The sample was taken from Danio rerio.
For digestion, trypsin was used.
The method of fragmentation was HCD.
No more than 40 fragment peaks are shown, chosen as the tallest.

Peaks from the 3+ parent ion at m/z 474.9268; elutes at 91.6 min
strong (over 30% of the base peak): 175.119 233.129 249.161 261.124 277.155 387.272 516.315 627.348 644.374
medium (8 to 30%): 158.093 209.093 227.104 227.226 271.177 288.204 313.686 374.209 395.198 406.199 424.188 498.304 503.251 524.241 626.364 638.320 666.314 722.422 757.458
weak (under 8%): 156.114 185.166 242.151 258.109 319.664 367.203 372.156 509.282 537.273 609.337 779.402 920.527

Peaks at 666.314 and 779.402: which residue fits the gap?
The difference is 113.088, which corresponds to leucine or isoleucine (L/I), residue mass 113.084.

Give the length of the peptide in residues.
Its length is 11 residues.

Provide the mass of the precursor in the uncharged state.
1421.759 Da = 3 × (m/z − 1.00728).

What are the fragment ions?
175.119: y1 +R
288.204: y2 +I
387.272: y3 +V
516.315: y4 +E
644.374: y5 +Q
757.458: y6 +L
920.527: y7 +Y
277.155: b2 +YL
406.199: b3 +E
503.251: b4 +P
666.314: b5 +Y
779.402: b6 +L
158.093: y1-NH3
271.177: y2-NH3
498.304: y4-H2O
626.364: y5-H2O
627.348: y5-NH3
313.686: y5-H2O++
249.161: a2
638.320: a5
209.093: internal-EP-H2O
227.104: internal-EP
233.129: internal-PY-CO
242.151: internal-LQ
258.109: internal-QE
261.124: internal-PY
374.209: internal-PYL

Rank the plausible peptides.
1) YLEPYLQEVIR (near certain)

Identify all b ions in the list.
b2, b3, b4, b5 and b6.

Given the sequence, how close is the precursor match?
The m/z should be 474.9258 in theory, so the error is +2.2 ppm.

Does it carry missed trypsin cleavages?
None.

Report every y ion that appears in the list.
y1, y2, y3, y4, y5, y6 and y7.